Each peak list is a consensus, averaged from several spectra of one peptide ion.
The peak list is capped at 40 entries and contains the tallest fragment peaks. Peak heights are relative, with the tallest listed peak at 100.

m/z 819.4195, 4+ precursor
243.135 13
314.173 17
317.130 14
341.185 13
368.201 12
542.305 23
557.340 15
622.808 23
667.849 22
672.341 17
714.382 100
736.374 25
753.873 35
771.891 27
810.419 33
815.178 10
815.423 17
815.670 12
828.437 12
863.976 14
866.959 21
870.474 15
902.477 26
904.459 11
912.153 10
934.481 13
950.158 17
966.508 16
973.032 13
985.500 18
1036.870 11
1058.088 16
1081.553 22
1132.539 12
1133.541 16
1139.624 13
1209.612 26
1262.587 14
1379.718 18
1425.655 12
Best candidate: LEALHERHEEVQALLGDAQTIADQERFR
Confidence: 0.90
Modifications: none
Formula: C140H224N44O47
Theoretical neutral mass: 3273.6491 Da
Matched intensity: 40%
Backbone bonds with an ion: 11 of 27
From protein: Peptide chain release factor RF1 (prfA, P0A7I0)
Protein positions: 9-36
Residues the ladder does not order: L1-E2, L4-H5, E6-E10, G16-D17, A18-D23, Q24-R28
Explained peaks:
368.201 y5^2+
667.849 y11^2+
753.873 y13^2+
810.419 y14^2+
866.959 y15^2+
902.477 y16^2+
966.508 y17^2+
904.459 y23^3+
243.135 b2
314.173 b3
622.808 b10^2+
672.341 b11^2+
736.374 b12^2+
771.891 b13^2+
828.437 b14^2+

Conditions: This sample is of Escherichia coli origin. The fragmentation method was HCD.